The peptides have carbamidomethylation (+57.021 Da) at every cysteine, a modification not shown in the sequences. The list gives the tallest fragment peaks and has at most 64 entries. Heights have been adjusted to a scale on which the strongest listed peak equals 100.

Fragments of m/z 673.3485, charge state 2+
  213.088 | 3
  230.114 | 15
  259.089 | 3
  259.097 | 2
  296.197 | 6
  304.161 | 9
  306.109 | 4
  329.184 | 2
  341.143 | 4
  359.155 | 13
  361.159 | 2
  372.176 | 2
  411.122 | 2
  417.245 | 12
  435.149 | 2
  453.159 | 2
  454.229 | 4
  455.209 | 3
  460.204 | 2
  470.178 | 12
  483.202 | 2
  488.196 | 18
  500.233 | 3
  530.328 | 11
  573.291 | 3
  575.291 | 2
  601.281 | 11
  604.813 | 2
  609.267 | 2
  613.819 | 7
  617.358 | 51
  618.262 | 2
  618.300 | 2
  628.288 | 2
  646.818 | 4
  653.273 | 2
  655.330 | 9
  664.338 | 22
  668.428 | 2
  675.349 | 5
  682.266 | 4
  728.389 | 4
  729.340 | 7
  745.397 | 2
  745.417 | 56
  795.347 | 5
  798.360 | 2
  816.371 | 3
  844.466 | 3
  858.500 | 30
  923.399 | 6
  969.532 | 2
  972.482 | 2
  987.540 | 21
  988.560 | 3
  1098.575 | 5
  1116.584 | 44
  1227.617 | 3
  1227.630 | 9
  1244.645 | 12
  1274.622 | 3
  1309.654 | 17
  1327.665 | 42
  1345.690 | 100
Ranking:
* TQEELQSLLER, probability 99%
Modified residues: none
Molecular formula: C56H96N16O22
Calculated monoisotopic mass: 1344.6885 Da
Bond coverage: 9 of 10
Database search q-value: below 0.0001
From protein: Uncharacterized protein (Amuc_1599, B2ULN2)
Protein's organism: Akkermansia muciniphila
Neutral mass: 1344.682 Da
Order not shown by the fragments: E10-R11
Assigned peaks:
precursor: 1345.690
y6: 745.417
y5: 617.358
y9: 1116.584
y7: 858.500
precursor-H2O(2+): 664.338
y8: 987.540
b4: 488.196
b2: 230.114
b3: 359.155
y3: 417.245
y10: 1244.645
b5: 601.281
y4: 530.328
y2: 304.161
y10-H2O(2+): 613.819
b6: 729.340
y9-H2O: 1098.575
y6-NH3: 728.389
b3-H2O: 341.143
int. QEEL: 500.233
int. EE: 259.089
b2-NH3: 213.088
y10-NH3: 1227.617
b7: 816.371
int. EEL: 372.176
a4: 460.204
y8-H2O: 969.532
b7-H2O: 798.360

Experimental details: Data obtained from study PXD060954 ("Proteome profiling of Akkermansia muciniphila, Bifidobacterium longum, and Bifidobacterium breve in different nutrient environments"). Sample origin: Akkermansia muciniphila ATCC BAA-835. The proteins underwent trypsin digestion. The data come from timsTOF Pro.